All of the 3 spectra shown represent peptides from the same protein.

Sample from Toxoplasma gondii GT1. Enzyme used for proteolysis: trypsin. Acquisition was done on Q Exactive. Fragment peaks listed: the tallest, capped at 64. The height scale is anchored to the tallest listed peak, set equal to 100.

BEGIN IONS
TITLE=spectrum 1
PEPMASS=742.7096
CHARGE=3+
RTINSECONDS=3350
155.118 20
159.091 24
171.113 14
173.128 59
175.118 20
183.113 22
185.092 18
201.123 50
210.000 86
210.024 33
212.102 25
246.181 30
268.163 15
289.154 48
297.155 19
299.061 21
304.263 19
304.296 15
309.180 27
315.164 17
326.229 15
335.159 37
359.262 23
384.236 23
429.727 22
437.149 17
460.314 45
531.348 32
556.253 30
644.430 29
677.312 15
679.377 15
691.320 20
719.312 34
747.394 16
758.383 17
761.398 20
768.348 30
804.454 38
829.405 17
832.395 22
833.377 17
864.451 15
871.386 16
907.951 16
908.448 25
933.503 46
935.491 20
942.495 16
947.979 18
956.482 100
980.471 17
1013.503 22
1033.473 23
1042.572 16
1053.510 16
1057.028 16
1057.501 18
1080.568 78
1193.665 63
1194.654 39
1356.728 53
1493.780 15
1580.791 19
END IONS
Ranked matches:
- LSNPSFSHYLFEC(cam)LATLVK	secure, 99%
Identified fragments: 173.13 (a2+), 183.11 (b2-H2O+), 185.09 (internal-PS), 201.12 (b2+), 212.10 (internal-NP), 246.18 (y2+), 297.16 (b3-H2O+), 315.16 (b3+), 359.26 (y3+), 437.15 (internal-FEC(cam)), 460.31 (y4+), 531.35 (y5+), 556.25 (internal-PSFSH), 644.43 (y6+), 719.31 (internal-PSFSHY), 747.39 (y12++), 804.45 (y7+), 864.45 (y14++), 907.95 (y15++), 908.45 (y15++ iso1), 933.50 (y8+), 947.98 (y16-NH3++), 956.48 (y16++), 1013.50 (y17++), 1033.47 (b9+), 1057.03 (y18++), 1080.57 (y9+), 1193.67 (y10+), 1356.73 (y11+), 1493.78 (y12+), 1580.79 (y13+)

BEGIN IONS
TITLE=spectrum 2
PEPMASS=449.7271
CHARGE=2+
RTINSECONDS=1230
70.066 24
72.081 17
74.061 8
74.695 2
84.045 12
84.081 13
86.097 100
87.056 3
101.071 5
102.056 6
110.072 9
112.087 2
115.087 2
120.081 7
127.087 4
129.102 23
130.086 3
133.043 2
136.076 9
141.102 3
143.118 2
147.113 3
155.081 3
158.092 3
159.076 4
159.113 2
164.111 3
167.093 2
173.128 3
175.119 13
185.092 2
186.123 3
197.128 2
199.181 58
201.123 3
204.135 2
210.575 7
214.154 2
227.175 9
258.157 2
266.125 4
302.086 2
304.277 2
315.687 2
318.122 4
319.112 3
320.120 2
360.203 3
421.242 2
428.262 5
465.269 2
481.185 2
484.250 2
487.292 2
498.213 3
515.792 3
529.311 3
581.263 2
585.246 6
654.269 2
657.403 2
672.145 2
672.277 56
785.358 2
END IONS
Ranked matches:
- LISSYC(cam)R	secure, 99%
Identified fragments: 86.10 (Imm-L/I), 112.09 (Imm-R-NH3), 133.04 (Imm-C(cam)), 136.08 (Imm-Y), 158.09 (y1-NH3+), 173.13 (internal-IS-CO), 175.12 (y1+), 199.18 (a2+), 201.12 (internal-IS), 227.18 (b2+), 318.12 (y2-NH3+), 481.19 (y3-NH3+), 498.21 (y3+), 585.25 (y4+), 654.27 (y5-H2O+), 672.28 (y5+), 785.36 (y6+)

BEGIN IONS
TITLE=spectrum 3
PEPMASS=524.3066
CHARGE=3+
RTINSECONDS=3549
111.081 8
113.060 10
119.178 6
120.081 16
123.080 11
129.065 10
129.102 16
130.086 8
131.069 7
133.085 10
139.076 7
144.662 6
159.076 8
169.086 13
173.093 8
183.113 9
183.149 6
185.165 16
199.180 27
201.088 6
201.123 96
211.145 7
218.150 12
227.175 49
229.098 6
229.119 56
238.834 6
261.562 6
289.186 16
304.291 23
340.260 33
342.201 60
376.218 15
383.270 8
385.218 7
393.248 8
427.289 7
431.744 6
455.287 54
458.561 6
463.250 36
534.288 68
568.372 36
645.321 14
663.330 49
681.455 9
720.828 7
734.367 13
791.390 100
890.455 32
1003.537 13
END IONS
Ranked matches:
- DLLLLLVGAEASSAAK	secure, 99%
Identified fragments: 129.07 (internal-GA), 129.10 (y1-H2O+), 130.09 (y1-NH3+), 159.08 (internal-AS), 173.09 (internal-AE-CO), 199.18 (internal-LL-CO), 201.09 (internal-AE), 201.12 (a2+), 218.15 (y2+), 227.18 (internal-LL), 229.12 (b2+), 289.19 (y3+), 340.26 (internal-LLL), 342.20 (b3+), 376.22 (y4+), 427.29 (a4+), 455.29 (b4+), 463.25 (y5+), 534.29 (y6+), 568.37 (b5+), 645.32 (y7-H2O+), 663.33 (y7+), 681.46 (b6+), 734.37 (y8+), 791.39 (y9+), 890.46 (y10+), 1003.54 (y11+)

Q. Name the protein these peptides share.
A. Importin-beta N-terminal domain-containing protein (TGGT1_253730, S7VVD4).

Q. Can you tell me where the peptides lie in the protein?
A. DLLLLLVGAEASSAAK (57-72), LSNPSFSHYLFECLATLVK (680-698), LISSYCR (781-787).

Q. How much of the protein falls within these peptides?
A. Sequence coverage is 4% (42 of 1049 residues).